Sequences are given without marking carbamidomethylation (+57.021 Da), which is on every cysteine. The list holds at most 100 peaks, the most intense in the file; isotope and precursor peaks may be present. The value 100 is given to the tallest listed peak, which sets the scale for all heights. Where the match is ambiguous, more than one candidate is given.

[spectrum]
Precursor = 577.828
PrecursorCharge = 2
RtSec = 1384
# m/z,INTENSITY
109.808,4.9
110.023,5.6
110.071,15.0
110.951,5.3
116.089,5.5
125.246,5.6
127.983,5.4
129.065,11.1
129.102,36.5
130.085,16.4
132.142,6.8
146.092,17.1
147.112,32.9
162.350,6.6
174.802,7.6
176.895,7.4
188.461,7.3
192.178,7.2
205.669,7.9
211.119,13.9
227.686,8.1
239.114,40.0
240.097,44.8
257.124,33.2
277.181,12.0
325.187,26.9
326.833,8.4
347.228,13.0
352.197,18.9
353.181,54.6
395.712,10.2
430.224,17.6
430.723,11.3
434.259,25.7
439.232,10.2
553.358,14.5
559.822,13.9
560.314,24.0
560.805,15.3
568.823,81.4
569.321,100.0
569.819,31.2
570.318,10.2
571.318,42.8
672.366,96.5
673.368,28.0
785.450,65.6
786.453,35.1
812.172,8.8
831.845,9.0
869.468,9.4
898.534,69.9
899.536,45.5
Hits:
#1 QQIITHSSLK, 99%
Formula: C50H87N15O16; Monoisotopic mass: 1153.6455 Da; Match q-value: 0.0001; Protein match: Two component transcriptional regulator, LytTR family (Fjoh_2165, A5FHY1); Protein positions: 167-176; Protein's organism: Flavobacterium johnsoniae; Precursor neutral mass: 1153.641 Da
Peak labels: 147.112 [y1], 347.228 [y3], 434.259 [y4], 571.318 [y5], 672.366 [y6], 785.450 [y7], 898.534 [y8], 257.124 [b2], 129.102 [y1-H2O], 130.085 [y1-NH3], 239.114 [b2-H2O], 240.097 [b2-NH3], 352.197 [b3-H2O], 353.181 [b3-NH3], 395.712 [b7-H2O++], 439.232 [b8-H2O++], 568.823 [parent-H2O++], 569.321 [parent-NH3++], 110.071 [H immonium], 569.819 [parent-NH3++ isotope], 570.318 [parent-NH3++ 2nd isotope], 673.368 [y6 isotope], 786.453 [y7 isotope], 899.536 [y8 isotope]

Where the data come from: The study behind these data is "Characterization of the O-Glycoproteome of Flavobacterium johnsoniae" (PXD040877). Sample from Flavobacterium johnsoniae UW101. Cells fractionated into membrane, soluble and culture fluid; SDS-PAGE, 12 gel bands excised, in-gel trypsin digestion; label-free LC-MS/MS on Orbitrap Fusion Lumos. Recorded for this sample: strain: UW101; extract: SDS-PAGE gel bands, trypsin digest. The protein sample was treated with trypsin for digestion. The data come from Orbitrap Fusion Lumos.